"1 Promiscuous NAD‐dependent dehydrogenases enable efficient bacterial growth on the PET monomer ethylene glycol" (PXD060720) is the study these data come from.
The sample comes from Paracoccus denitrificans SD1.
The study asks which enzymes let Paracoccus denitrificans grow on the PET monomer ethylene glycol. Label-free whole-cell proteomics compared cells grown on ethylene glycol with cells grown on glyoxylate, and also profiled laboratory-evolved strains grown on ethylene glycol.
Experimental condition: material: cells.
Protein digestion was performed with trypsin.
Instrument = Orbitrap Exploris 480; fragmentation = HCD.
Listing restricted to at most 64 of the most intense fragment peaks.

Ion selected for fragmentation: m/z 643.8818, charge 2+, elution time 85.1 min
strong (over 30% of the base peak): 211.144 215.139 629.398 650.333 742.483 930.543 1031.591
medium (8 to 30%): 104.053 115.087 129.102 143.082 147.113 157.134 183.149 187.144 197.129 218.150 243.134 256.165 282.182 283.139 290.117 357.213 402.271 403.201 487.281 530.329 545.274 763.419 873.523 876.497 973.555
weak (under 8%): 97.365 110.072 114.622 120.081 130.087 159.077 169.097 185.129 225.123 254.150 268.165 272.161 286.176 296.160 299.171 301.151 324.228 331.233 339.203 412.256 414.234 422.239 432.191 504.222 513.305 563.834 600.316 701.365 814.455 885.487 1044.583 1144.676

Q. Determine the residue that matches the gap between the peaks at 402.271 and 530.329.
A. The distance between the peaks is 128.058, which fits the residue mass of glutamine (Q), 128.059.

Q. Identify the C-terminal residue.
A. Lysine, written K.

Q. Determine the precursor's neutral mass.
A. 1285.749 Da, calculated as (m/z − 1.00728) × 2.

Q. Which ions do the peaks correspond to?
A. 147.11 y(1), 218.15 y(2), 331.23 y(3), 402.27 y(4), 530.33 y(5), 629.40 y(6), 742.48 y(7), 873.52 y(8), 930.54 y(9), 1031.59 y(10), 1144.68 y(11), 143.08 b(2), 256.17 b(3), 357.21 b(4), 414.23 b(5), 545.27 b(6), 885.49 b(9), 129.10 y(1)-H2O, 130.09 y(1)-NH3, 513.31 y(5)-NH3, 563.83 y(11)-H2O^2, 339.20 b(4)-H2O, 115.09 a(2), 157.13 internal AI-CO, 159.08 internal TG, 185.13 internal AI, 187.14 internal IT-CO, 197.13 internal IT-H2O, 215.14 internal IT, 254.15 internal ITG-H2O, 268.17 internal AIT-H2O, 272.16 internal ITG, 286.18 internal AIT, 290.12 internal TGM, 299.17 internal VQA, 403.20 internal ITGM, 412.26 internal LVQA, 104.05 immonium M

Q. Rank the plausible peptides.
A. AAITGMLVQALAK
ID confidence: very likely, 90%
Runners-up: nothing close
Probably mixed in: EIAPIIPMFQK, 2+, precursor 643.86. Ions: 243.13 b(2), 422.24 y(3), 650.33 y(5), 763.42 y(6), 876.50 y(7), 973.56 y(8)